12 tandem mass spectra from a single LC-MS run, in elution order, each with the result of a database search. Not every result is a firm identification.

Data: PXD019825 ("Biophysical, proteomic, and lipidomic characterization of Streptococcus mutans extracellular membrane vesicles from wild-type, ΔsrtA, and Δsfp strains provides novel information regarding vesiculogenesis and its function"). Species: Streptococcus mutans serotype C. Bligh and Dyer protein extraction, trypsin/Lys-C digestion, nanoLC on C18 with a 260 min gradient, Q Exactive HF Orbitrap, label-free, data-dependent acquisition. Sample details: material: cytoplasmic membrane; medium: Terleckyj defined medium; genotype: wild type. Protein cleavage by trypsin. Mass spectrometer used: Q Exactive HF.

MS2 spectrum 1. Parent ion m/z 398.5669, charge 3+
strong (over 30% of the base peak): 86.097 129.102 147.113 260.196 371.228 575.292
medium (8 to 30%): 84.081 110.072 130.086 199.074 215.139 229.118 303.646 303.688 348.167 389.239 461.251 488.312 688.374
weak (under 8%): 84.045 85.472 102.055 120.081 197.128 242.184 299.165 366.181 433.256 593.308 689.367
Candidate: Q[+0.9840]VHINIVEIK [95%]
Precursor error: -2.3 ppm
Peaks accounted for: 84.045: immonium E-H2O; 84.081: immonium K-NH3; 86.097: immonium L/I; 102.055: a1; 110.072: immonium H; 129.102: y1-H2O; 130.086: y1-NH3; 147.113: y1; 229.118: b2; 242.184: y2-H2O; 260.196: y2; 348.167: b3-H2O; 366.181: b3; 371.228: y3-H2O; 389.239: y3; 461.251: b4-H2O; 488.312: y4; 575.292: b5-H2O; 593.308: b5; 688.374: b6-H2O; 689.367: b6-NH3

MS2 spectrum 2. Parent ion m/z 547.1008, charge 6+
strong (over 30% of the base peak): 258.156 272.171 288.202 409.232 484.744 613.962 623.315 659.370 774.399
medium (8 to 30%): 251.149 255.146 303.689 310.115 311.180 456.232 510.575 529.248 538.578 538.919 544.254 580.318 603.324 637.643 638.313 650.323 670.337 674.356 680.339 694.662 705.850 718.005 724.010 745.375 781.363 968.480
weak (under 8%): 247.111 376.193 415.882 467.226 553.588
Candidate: no confident match

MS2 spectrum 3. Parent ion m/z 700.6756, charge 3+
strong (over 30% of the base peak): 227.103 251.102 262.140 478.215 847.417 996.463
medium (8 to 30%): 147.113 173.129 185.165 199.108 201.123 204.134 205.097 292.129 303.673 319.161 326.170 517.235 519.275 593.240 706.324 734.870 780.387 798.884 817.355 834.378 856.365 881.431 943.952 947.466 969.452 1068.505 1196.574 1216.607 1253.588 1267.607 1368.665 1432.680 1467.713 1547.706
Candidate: none found

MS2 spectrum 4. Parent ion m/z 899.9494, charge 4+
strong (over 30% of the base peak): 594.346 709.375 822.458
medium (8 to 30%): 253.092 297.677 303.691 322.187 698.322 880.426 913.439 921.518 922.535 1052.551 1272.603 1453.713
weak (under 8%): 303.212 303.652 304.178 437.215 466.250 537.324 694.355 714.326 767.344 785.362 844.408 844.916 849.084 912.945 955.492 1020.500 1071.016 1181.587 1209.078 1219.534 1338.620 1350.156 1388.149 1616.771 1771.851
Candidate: no peptide assigned

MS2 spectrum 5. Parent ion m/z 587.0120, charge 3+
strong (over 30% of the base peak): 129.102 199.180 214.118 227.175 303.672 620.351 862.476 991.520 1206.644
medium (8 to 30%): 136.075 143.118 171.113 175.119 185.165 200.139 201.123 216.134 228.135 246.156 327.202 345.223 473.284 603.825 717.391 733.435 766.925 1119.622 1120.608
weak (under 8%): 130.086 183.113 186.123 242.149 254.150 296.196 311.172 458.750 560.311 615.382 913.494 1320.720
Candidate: no confident match

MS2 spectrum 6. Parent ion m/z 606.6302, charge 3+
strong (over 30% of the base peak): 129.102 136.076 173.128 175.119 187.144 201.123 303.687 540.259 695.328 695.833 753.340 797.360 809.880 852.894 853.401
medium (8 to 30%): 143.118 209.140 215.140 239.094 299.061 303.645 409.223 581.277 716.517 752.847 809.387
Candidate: ISIDGLTLADQEMAYR with a sodium ion in place of a proton (+21.982 Da) (unlocalised) [90%]
Peaks accounted for: 136.076: immonium Y; 173.128: a2; 175.119: y1; 187.144: internal LT-CO; 201.123: b2; 215.140: internal LT; 409.223: y3; 540.259: y4; 695.328: y12(2+); 695.833: y12(2+) iso1; 752.847: y13(2+); 797.360: y6; 809.387: y14(2+); 852.894: y15(2+); 853.401: y15(2+) iso1

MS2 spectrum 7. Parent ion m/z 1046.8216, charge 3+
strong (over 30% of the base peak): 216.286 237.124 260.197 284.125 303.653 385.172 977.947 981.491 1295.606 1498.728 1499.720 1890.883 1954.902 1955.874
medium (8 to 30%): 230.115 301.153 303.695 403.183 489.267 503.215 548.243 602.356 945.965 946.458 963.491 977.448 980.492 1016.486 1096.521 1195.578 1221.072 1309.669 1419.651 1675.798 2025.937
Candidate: DSVTYMDDIFYLNHKAEDQSYINDLK picked at isotope +1 [85%]
Peaks accounted for: 260.197: y2; 284.125: b3-H2O; 385.172: b4-H2O; 403.183: b4; 489.267: y4; 548.243: b5-H2O; 602.356: y5; 963.491: y8-NH3; 980.492: y8; 981.491: y8 iso1; 1221.072: y20(2+); 1295.606: y11

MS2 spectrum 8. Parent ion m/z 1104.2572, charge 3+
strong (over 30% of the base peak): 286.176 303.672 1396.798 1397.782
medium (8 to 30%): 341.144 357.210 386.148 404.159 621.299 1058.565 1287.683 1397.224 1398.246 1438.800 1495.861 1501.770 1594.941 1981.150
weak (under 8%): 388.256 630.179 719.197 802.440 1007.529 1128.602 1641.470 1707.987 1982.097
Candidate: TAIAC[+57.0215]PDQSC[+57.0215]LLNSAIVVPLKINNETVGALK picked at isotope +1 [55%]
Peaks accounted for: 286.176: b3; 341.144: internal PDQ; 357.210: b4; 388.256: y4; 1058.565: y10; 1396.798: y13; 1397.224: y26(2+); 1495.861: y14; 1594.941: y15

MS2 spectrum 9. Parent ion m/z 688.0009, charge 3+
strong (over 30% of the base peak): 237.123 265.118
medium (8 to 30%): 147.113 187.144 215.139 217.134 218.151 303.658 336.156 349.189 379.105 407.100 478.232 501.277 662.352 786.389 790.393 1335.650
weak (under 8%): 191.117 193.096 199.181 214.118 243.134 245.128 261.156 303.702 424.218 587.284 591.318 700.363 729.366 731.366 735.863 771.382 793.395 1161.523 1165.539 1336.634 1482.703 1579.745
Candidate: TYAFPFGIESQVLYYNK and a sodium ion in place of a proton (+21.982 Da), position not fixed by the fragments [90%]
Peaks accounted for: 147.113: y1; 217.134: internal FP-CO; 237.123: a2; 245.128: internal FP; 261.156: y2; 265.118: b2; 336.156: b3; 424.218: y3; 587.284: y4; 700.363: y5; 790.393: y13(2+); 1165.539: y9; 1335.650: y11; 1482.703: y12

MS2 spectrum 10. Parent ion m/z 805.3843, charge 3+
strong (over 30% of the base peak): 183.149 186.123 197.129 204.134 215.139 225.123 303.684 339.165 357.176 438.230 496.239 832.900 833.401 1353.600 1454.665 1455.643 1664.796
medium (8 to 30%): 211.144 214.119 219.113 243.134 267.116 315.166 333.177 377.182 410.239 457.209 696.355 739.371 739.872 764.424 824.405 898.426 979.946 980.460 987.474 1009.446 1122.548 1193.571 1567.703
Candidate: unassigned

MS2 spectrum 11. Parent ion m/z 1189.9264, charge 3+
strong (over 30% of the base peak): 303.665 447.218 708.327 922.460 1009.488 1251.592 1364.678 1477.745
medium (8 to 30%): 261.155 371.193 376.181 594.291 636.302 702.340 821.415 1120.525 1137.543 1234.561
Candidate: LTSSITSGSMFYLTNTSANIILNQSTLNFDANK picked at isotope +1 [70%]; LTSSITSGSMFYLTN[+0.9840]TSANIILNQSTLNFDANK [10%]; LTSSITSGSMFYLTNTSAN[+0.9840]IILNQSTLNFDANK [5%]
The extra dalton could be deamidation or an isotope peak.
Peaks accounted for under the best match: 261.155: y2; 371.193: b4-H2O; 447.218: y4; 594.291: y5; 708.327: y6; 821.415: y7; 922.460: y8; 1009.488: y9; 1120.525: y10-NH3; 1137.543: y10; 1234.561: y11-NH3; 1251.592: y11; 1364.678: y12; 1477.745: y13

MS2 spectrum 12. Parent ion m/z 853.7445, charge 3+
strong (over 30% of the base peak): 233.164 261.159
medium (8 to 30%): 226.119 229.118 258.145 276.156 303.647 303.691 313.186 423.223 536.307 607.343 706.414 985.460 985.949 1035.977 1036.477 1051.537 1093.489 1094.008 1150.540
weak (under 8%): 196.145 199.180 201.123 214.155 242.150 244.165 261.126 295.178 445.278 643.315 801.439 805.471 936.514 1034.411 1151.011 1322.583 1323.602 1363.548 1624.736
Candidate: FLLDTPQQDGGQWDMVVALFEK with a sodium ion in place of a proton (+21.982 Da) (unlocalised) [90%]
Peaks accounted for: 201.123: internal LD-CO; 226.119: internal PQ; 229.118: internal LD; 233.164: a2; 258.145: y2-H2O; 261.159: b2; 276.156: y2; 423.223: y3; 536.307: y4; 607.343: y5; 706.414: y6; 805.471: y7; 936.514: y8; 985.460: y17(2+); 1035.977: y18(2+); 1036.477: y18(2+) iso1; 1051.537: y9; 1093.489: y19(2+); 1322.583: b12